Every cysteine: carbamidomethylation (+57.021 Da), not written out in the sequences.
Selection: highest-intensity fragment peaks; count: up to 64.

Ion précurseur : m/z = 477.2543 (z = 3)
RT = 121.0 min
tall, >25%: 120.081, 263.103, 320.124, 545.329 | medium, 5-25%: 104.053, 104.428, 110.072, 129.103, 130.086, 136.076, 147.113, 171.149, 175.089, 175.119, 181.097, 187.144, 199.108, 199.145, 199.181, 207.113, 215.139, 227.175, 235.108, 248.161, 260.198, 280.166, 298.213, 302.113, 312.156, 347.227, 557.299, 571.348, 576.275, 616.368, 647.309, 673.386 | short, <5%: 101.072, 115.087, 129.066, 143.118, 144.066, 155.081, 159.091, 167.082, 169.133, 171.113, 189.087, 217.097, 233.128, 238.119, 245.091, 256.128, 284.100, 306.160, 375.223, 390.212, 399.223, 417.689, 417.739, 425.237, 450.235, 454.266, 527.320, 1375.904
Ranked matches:
* VVVVPSAMAGETNR: 90%
Mods: none | Theoretical neutral mass: 1428.7395 Da | Mass error: +1.1 ppm | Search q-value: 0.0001 | Species: Bordetella bronchiseptica
Fragment annotation: immonium M 104.053, a2 171.149, y1 175.119, b2 199.145, b3 298.213, y3 390.212, y5 576.275, y6 647.309

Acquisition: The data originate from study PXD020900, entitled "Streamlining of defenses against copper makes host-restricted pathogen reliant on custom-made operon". Sample from Bordetella bronchiseptica. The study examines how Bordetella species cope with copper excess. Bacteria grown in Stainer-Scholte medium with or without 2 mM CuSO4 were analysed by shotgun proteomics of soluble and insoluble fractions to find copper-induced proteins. The sample: material: cells; medium: Stainer-Scholte medium. Digest: trypsin. Analysis was carried out on Q Exactive.